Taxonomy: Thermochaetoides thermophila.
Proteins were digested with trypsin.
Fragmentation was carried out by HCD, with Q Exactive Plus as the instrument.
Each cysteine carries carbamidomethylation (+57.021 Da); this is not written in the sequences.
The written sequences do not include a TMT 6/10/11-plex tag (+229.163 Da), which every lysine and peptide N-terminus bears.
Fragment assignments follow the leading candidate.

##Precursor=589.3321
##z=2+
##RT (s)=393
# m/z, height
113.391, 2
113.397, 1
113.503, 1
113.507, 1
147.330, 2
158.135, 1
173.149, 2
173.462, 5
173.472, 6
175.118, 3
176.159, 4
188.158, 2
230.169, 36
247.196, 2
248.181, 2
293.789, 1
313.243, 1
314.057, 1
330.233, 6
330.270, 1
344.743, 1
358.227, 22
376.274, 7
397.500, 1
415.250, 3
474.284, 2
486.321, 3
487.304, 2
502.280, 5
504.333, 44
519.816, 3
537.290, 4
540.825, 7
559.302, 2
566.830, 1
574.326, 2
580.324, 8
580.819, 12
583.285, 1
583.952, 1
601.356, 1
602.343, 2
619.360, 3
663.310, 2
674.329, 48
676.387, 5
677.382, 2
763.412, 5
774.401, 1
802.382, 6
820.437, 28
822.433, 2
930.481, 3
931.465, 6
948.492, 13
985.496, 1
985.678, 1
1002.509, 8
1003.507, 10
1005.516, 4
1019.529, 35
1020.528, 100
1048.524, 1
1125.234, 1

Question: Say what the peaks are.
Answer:
m/z 376.274: y_1 +K
m/z 504.333: y_2 +Q
m/z 619.360: y_3 +D
m/z 676.387: y_4 +G
m/z 763.412: y_5 +S
m/z 820.437: y_6 +G
m/z 358.227: b_1 +Q
m/z 415.250: b_2 +G
m/z 502.280: b_3 +S
m/z 559.302: b_4 +G
m/z 674.329: b_5 +D
m/z 802.382: b_6 +Q
m/z 486.321: y_2-H2O
m/z 487.304: y_2-NH3
m/z 330.233: a_1
m/z 474.284: a_3
m/z 580.324: precursor-H2O++
m/z 580.819: precursor-NH3++
m/z 230.169: whole tag

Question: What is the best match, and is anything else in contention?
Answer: QGSGDQK 0.99